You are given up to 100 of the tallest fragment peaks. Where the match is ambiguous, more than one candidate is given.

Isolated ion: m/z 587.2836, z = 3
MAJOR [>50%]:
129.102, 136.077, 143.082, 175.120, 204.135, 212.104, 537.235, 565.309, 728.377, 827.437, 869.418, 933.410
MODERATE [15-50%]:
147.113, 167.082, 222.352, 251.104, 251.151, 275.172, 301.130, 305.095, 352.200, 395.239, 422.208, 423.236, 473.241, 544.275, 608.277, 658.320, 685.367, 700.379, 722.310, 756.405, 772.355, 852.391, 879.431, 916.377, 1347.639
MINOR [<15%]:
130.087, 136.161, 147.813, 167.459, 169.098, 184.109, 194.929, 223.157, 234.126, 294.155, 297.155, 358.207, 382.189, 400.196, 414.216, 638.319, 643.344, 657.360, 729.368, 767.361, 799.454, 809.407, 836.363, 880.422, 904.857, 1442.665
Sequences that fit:
- AAATLHYVPNNADM[+15.9949]AGK | 0.90
Chemical formula: C75H118N22O25S; Theoretical neutral mass: 1758.8359 Da; Backbone bonds with an ion: 12 of 16; Protein: Xaa-Pro aminopeptidase (SMACR_04549, A0A8S8ZHE1); Precursor neutral mass: 1758.829 Da; Residues whose order the peaks leave open: A3-H6
Fragment matches:
mz,ion
129.10,y1-H2O
130.09,y1-NH3
136.08,immonium Y
143.08,b2
147.11,y1
184.11,internal PN-CO
204.14,y2
212.10,internal PN
223.16,internal LH-CO
251.15,internal LH
275.17,y3
297.16,b4-H2O
301.13,internal HY
352.20,internal TLH
358.21,y4-CH4SO
400.20,internal HYV
414.22,internal LHY
422.21,y4
423.24,internal ATLH
537.24,y5
544.28,y6-CH4SO
565.31,b6
608.28,y6
658.32,y7-CH4SO
700.38,a7
722.31,y7
728.38,b7
772.36,y8-CH4SO
827.44,b8
836.36,y8
869.42,y9-CH4SO
880.42,precursor 2+
916.38,y9-NH3
933.41,y9

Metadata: Organism of origin: Sordaria macrospora. The sample: genotype: wild type; medium: SWG medium. Proteolytic enzyme: trypsin. These are HCD spectra acquired on Q Exactive HF.